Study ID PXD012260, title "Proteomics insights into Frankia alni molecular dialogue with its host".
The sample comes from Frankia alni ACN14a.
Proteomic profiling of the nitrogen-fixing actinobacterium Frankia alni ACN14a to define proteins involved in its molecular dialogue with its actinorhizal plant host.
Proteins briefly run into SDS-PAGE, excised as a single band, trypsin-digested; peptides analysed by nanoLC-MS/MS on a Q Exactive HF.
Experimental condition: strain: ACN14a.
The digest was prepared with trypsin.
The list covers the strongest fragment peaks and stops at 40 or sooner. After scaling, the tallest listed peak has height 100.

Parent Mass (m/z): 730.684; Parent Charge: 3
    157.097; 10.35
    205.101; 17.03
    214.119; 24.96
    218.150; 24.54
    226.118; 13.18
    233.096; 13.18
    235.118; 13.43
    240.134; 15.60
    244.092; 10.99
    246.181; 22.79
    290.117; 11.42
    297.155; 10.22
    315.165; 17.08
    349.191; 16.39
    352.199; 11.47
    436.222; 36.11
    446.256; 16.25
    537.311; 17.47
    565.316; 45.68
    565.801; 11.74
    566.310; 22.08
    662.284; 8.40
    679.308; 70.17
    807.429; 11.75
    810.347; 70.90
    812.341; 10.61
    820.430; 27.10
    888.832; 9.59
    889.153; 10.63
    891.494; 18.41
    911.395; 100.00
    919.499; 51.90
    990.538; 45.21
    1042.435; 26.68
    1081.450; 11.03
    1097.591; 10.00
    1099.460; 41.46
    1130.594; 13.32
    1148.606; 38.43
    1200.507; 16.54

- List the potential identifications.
  VNTIHPTGVATGMTMNESMAK (99%)

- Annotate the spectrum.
  911.395 is y8 | 810.347 is y7 | 679.308 is y6 | 919.499 is b9 | 990.538 is b10 | 1099.460 is y10 | 1148.606 is b12 | 436.222 is y4 | 820.430 is b8 | 1042.435 is y9 | 214.119 is b2 | 218.150 is y2 | 315.165 is b3 | 205.101 is internal MT-CO | 1200.507 is y11 | 349.191 is y3 | 235.118 is internal HP | 1130.594 is b12-H2O | 233.096 is internal MT | 565.801 is b12-H2O++ | 352.199 is internal TIH | 290.117 is internal TGM | 1081.450 is y10-H2O | 244.092 is internal NE | 157.097 is internal GV | 297.155 is b3-H2O | 662.284 is y6-NH3

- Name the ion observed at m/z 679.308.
  m/z 679.308: y6, the last 6 residues (NESMAK), charge 1+.

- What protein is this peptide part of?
  Dehydrogenase (FRAAL0356, Q0RTR6), residues 224 to 244.

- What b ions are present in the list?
  b2, b3, b8, b9, b10 and b12.